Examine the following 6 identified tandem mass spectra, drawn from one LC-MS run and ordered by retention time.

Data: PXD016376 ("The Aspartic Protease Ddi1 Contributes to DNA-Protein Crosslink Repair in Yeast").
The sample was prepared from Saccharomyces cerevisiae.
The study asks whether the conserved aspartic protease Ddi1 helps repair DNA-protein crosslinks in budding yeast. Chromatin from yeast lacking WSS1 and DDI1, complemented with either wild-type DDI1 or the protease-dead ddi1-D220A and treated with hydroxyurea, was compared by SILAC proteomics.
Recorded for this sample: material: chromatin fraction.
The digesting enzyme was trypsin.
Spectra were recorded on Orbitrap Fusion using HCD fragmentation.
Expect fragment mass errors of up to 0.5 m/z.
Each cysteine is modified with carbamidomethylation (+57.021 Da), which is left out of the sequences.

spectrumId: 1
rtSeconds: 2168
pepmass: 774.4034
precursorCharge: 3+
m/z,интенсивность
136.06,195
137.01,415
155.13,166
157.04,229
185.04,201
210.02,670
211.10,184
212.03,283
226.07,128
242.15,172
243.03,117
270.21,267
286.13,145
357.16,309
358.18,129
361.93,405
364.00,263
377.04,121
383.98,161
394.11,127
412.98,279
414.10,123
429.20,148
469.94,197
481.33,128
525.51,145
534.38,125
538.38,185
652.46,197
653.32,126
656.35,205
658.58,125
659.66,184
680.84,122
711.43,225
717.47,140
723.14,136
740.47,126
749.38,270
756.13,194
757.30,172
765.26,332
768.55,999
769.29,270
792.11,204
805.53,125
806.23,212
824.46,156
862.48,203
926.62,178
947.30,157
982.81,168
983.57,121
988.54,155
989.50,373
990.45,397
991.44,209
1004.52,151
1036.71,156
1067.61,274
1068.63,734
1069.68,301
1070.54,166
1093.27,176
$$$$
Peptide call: K(+8)LDNER(+10)EDLDNHLIQISDK(+8)
How sure: very strong
Mods: a heavy SILAC label on K1, a heavy SILAC label on R6 and a heavy SILAC label on K19 | Formula: C78[13C]18H159N21[15N]8O36 | Backbone bonds with an ion: 12 of 18 | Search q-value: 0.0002 | Protein match: Protein GCN20 (GCN20, P43535) | Residues whose order the peaks leave open: D3-D8, L9-D10
Fragment assignments: 155.13 y1 | 270.21 y2 | 357.16 y3 | 711.43 y6 | 824.46 y7 | 412.98 y7²⁺ | 481.33 y8²⁺ | 538.38 y9²⁺ | 652.46 y11²⁺ | 1036.71 y17²⁺ | 1093.27 y18²⁺ | 680.84 b11²⁺ | 749.38 b12²⁺ | 806.23 b13²⁺ | 862.48 b14²⁺ | 926.62 b15²⁺ | 137.01 y1-H2O | 740.47 b12-H2O²⁺ | 768.55 prec-H2O³⁺

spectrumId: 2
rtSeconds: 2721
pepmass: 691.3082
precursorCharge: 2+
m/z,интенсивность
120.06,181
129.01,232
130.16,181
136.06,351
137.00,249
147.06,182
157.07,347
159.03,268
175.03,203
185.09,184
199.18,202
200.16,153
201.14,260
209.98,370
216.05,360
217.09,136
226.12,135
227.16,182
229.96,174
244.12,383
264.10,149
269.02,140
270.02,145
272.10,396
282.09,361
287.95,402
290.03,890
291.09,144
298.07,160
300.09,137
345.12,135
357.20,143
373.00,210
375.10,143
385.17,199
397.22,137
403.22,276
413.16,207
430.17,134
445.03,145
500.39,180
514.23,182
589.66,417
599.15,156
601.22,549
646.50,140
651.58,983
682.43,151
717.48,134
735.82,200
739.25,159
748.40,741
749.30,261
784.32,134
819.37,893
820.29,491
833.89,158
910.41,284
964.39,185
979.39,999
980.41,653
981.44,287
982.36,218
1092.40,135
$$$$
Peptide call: SSDLCAFSTMPR(+10)
How sure: very strong
Mods: a heavy SILAC label on R12 | Formula: C50[13C]6H90N12[15N]4O20S2 | Backbone bonds with an ion: 10 of 11 | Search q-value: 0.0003 | Residues whose order the peaks leave open: none
Fragment assignments: 185.09 y1 | 282.09 y2 | 413.16 y3 | 514.23 y4 | 601.22 y5 | 748.40 y6 | 819.37 y7 | 979.39 y8 | 1092.40 y9 | 175.03 b2 | 290.03 b3 | 403.22 b4 | 264.10 y2-H2O | 157.07 b2-H2O | 272.10 b3-H2O | 385.17 b4-H2O | 147.06 a2 | 375.10 a4 | 682.43 prec-H2O²⁺ | 120.06 Imm-F | 749.30 y6 iso1 | 820.29 y7 iso1 | 980.41 y8 iso1

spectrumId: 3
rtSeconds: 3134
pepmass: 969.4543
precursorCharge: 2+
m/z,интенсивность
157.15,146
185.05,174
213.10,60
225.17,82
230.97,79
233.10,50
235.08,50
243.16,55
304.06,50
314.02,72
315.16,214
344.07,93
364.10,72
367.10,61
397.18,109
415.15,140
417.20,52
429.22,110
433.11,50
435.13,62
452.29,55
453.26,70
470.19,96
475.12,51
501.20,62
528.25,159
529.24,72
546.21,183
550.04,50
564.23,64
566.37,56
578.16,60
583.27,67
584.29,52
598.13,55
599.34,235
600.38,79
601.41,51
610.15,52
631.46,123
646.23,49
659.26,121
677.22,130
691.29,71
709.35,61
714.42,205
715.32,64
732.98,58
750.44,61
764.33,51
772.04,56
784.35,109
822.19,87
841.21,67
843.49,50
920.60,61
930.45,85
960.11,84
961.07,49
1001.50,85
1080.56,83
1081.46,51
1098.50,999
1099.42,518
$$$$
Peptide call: ALETMMYPASEN(deam)GINPAK
How sure: strong
Mods: deamidation on N12 | Formula: C83H132N20O29S2 | Backbone bonds with an ion: 13 of 17 | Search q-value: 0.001 | Protein match: Chromatin structure-remodeling complex subunit RSC7 (NPL6, P32832) | Residues whose order the peaks leave open: A1-L2, G13-I14, P16-K18
Fragment assignments: 315.16 y3 | 429.22 y4 | 599.34 y6 | 714.42 y7 | 843.49 y8 | 930.45 y9 | 1001.50 y10 | 501.20 y10²⁺ | 1098.50 y11 | 631.46 y12²⁺ | 185.05 b2 | 314.02 b3 | 415.15 b4 | 546.21 b5 | 677.22 b6 | 1080.56 y11-H2O | 397.18 b4-H2O | 528.25 b5-H2O | 659.26 b6-H2O | 822.19 b7-H2O | 157.15 a2 | 600.38 y6 iso1 | 715.32 y7 iso1 | 1099.42 y11 iso1

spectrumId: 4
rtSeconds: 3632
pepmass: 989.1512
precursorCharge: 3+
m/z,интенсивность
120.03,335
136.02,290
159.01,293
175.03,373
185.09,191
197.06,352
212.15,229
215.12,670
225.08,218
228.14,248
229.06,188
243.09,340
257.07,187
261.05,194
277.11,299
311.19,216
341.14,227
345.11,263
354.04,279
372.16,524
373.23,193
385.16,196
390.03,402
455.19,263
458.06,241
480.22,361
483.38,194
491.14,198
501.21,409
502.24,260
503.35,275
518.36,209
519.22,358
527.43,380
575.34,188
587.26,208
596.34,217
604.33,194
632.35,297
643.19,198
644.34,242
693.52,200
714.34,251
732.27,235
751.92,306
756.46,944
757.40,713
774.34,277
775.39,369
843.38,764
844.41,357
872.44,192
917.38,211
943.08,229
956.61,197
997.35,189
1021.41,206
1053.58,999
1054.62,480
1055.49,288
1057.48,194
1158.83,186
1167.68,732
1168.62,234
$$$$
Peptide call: ELEFLPNESTHSYSYNPLSPNSLAVR selected as M+1
How sure: strong
Mods: none | Formula: C132H198N34O44 | Backbone bonds with an ion: 11 of 25 | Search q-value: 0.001 | Protein match: Serine/threonine-protein kinase PSK1 (PSK1, P31374) | Residues whose order the peaks leave open: E1-L2, P6-E8, S9-Y13, S14-Y15, P17-S19, P20-L23, A24-V25
Fragment assignments: 175.03 y1 | 345.11 y3 | 756.46 y7 | 1053.58 y10 | 527.43 y10²⁺ | 1167.68 y11 | 997.35 y18²⁺ | 243.09 b2 | 372.16 b3 | 519.22 b4 | 632.35 b5 | 774.34 b13²⁺ | 225.08 b2-H2O | 501.21 b4-H2O | 215.12 a2 | 604.33 a5 | 843.38 b7 or y8 | 956.61 y9 or b16²⁺ | 120.03 Imm-F | 136.02 Imm-Y | 1054.62 y10 iso1 | 1168.62 y11 iso1

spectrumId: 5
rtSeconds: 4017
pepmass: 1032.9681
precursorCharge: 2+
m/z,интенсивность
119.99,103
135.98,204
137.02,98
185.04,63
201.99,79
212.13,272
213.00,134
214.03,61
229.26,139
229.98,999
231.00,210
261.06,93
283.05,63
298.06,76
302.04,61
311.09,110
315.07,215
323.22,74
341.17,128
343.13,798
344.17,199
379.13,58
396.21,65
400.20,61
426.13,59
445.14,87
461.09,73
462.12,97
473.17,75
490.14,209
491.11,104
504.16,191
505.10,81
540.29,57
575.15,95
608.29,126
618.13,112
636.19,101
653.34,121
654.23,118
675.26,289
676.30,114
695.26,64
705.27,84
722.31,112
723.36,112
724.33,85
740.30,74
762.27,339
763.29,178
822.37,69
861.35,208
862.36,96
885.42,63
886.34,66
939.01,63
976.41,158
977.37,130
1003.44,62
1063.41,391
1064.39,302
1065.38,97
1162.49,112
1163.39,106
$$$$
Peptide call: DNIFYSYVSDVSGNYEGK(+8)
How sure: very strong
Mods: a heavy SILAC label on K18 | Formula: C86[13C]6H129N19[15N]2O33 | Backbone bonds with an ion: 15 of 17 | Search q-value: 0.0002 | Protein match: Clustered mitochondria protein 1 (CLU1, Q03690) | Residues whose order the peaks leave open: D1-N2, G17-K18
Fragment assignments: 212.13 y2 | 341.17 y3 | 504.16 y4 | 618.13 y5 | 675.26 y6 | 762.27 y7 | 861.35 y8 | 976.41 y9 | 1063.41 y10 | 1162.49 y11 | 229.98 b2 | 343.13 b3 | 490.14 b4 | 653.34 b5 | 740.30 b6 | 323.22 y3-H2O | 473.17 b4-NH3 | 636.19 b5-NH3 | 722.31 b6-H2O | 723.36 b6-NH3 | 885.42 b7-H2O | 886.34 b7-NH3 | 201.99 a2 | 315.07 a3 | 462.12 a4 | 119.99 Imm-F | 135.98 Imm-Y | 505.10 y4 iso1 | 676.30 y6 iso1 | 763.29 y7 iso1 | 862.36 y8 iso1 | 1064.39 y10 iso1

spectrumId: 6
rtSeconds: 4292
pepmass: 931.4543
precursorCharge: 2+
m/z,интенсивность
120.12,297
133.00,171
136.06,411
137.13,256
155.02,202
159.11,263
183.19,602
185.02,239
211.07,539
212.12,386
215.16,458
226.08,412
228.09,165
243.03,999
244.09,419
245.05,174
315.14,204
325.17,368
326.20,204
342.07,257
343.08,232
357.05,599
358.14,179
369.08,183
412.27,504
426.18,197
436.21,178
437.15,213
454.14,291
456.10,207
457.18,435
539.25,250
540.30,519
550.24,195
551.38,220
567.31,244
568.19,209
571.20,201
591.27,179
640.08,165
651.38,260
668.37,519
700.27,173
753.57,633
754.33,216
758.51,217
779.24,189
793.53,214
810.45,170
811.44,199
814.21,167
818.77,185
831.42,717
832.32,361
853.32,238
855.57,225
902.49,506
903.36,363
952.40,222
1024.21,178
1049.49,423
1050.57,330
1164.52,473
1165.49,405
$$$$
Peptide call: IENPLMDFAYQQWAK(+8)
How sure: very strong
Mods: a heavy SILAC label on K15 | Formula: C80[13C]6H124N18[15N]2O24S | Backbone bonds with an ion: 13 of 14 | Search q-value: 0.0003 | Protein match: 2-methoxy-6-polyprenyl-1,4-benzoquinol methylase, mitochondrial (COQ5, P49017) | Residues whose order the peaks leave open: I1-E2
Fragment assignments: 155.02 y1 | 226.08 y2 | 412.27 y3 | 540.30 y4 | 668.37 y5 | 831.42 y6 | 902.49 y7 | 1049.49 y8 | 1164.52 y9 | 753.57 y12²⁺ | 810.45 y13²⁺ | 243.03 b2 | 357.05 b3 | 454.14 b4 | 567.31 b5 | 651.38 y5-NH3 | 436.21 b4-H2O | 437.15 b4-NH3 | 550.24 b5-NH3 | 215.16 a2 | 426.18 a4 | 539.25 a5 | 120.12 Imm-F | 136.06 Imm-Y | 159.11 Imm-W | 358.14 b3 iso1 | 832.32 y6 iso1 | 903.36 y7 iso1 | 1050.57 y8 iso1 | 1165.49 y9 iso1